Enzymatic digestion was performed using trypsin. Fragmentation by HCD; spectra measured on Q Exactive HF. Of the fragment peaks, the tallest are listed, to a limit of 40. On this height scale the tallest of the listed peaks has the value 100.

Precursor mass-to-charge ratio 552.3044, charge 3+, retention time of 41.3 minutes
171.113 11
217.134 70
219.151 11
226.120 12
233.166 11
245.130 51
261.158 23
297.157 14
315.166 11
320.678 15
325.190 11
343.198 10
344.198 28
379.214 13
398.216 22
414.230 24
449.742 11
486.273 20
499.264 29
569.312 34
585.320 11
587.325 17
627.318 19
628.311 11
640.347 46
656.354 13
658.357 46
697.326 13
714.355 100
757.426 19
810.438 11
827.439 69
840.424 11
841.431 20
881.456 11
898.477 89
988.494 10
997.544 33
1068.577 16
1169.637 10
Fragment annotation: 261.158: y2+ +NK, 398.216: y3+ +H, 499.264: y4+ +T, 627.318: y5+ +Q, 714.355: y6+ +S, 827.439: y7+ +L, 898.477: y8+ +A, 449.742: y8++, 997.544: y9+ +V, 1068.577: y10+ +A, 1169.637: y11+ +T, 585.320: y11++, 656.354: y13++ +AA, 245.130: b2+ +PF, 344.198: b3+ +V, 486.273: b5+ +AA, 587.325: b6+ +T, 658.357: b7+ +A, 757.426: b8+ +V, 697.326: y6-NH3+, 881.456: y8-NH3+, 569.312: b6-H2O+, 640.347: b7-H2O+, 217.134: a2+, 171.113: internal VA, 315.166: internal AATA, 343.198: internal VAAT
Candidate sequences:
1) PFVAATAVALSQTHNK, probability 99%
Molecular formula: C74H119N21O22 | Mass error: +4.5 ppm | Explained intensity: 83% | Bonds covered: 12 of 15 | Measured neutral mass: 1653.891 Da | Order taken from the database: P1-F2, N15-K16